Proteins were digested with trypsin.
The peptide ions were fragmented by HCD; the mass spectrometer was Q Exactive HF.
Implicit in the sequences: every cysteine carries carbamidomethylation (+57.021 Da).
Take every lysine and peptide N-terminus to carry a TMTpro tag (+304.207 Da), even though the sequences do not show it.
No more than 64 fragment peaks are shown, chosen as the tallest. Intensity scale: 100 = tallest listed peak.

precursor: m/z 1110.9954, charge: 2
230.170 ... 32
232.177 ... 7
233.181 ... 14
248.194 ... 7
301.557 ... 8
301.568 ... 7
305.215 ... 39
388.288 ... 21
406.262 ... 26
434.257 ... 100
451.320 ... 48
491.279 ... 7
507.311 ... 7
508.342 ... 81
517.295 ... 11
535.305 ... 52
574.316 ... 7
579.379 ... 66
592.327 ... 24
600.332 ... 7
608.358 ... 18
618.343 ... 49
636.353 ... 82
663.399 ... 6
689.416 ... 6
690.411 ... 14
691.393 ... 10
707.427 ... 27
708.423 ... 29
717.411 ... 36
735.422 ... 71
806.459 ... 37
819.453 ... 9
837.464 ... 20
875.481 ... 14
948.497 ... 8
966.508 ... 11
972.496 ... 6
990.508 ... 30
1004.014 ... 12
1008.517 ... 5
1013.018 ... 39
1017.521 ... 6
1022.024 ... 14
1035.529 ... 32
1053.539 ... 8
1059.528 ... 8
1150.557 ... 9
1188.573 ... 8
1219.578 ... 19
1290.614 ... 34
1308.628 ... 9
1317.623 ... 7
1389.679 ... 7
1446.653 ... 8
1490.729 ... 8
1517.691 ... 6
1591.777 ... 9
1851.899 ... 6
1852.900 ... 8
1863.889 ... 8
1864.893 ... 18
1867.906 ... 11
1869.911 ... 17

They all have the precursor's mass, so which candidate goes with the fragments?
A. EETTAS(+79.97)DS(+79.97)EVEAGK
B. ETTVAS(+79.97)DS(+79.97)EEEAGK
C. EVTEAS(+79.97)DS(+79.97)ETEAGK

The answer is B. Count of matched b and y ions: 5 for A, 11 for B and 5 for C.

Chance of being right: 99%
Peak labels:
  451.32 y(1)+
  508.34 y(2)+
  579.38 y(3)+
  708.42 y(4)+
  837.46 y(5)+
  966.51 y(6)+
  434.26 b(1)+
  535.31 b(2)+
  636.35 b(3)+
  735.42 b(4)+
  806.46 b(5)+
  690.41 y(4)-H2O+
  691.39 y(4)-NH3+
  819.45 y(5)-H2O+
  948.50 y(6)-H2O+
  1035.53 y(7)-H3PO4+
  1150.56 y(8)-H3PO4+
  517.30 b(2)-H2O+
  618.34 b(3)-H2O+
  717.41 b(4)-H2O+
  875.48 b(6)-H3PO4+
  990.51 b(7)-H3PO4+
  406.26 a(1)+
  507.31 a(2)+
  608.36 a(3)+
  707.43 a(4)+
  305.22 intact tag